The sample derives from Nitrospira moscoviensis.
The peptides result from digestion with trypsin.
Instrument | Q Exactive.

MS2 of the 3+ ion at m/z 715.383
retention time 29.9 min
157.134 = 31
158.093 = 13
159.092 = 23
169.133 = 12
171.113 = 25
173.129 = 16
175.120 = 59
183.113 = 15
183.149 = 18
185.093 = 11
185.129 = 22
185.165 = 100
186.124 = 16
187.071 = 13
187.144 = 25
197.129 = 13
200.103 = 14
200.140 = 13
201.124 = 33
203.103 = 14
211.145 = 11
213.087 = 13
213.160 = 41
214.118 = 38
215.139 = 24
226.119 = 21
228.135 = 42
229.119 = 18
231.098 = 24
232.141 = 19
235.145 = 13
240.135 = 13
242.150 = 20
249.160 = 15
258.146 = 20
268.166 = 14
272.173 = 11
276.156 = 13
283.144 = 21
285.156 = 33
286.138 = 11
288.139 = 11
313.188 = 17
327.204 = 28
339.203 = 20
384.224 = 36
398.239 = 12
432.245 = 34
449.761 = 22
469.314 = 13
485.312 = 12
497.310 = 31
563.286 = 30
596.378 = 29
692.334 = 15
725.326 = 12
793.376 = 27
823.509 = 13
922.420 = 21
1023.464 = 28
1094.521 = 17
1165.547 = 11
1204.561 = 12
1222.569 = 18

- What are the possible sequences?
  #1 IVGGVAVINVGAATETEMK[+27.9949]EK | high, 90%

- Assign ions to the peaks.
  a2 185.17
internal GAA 200.10
b2 213.16
internal VGG 214.12
internal GVA 228.14
y2-H2O 258.15
y2 276.16
internal GGVA 285.16
internal VGGV 313.19
b4 327.20
internal INVG 384.22
internal AVIN 398.24
y3 432.25
a6 469.31
b6 497.31
y4 563.29
b7 596.38
y5 692.33
y6 793.38
b9 823.51
y7 922.42
y8 1023.46
y9 1094.52
y10 1165.55
y11-H2O 1204.56
y11 1222.57

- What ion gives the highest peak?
  m/z 185.165 is identified as a2, representing the first 2 residues (IV), charge 1+, minus CO.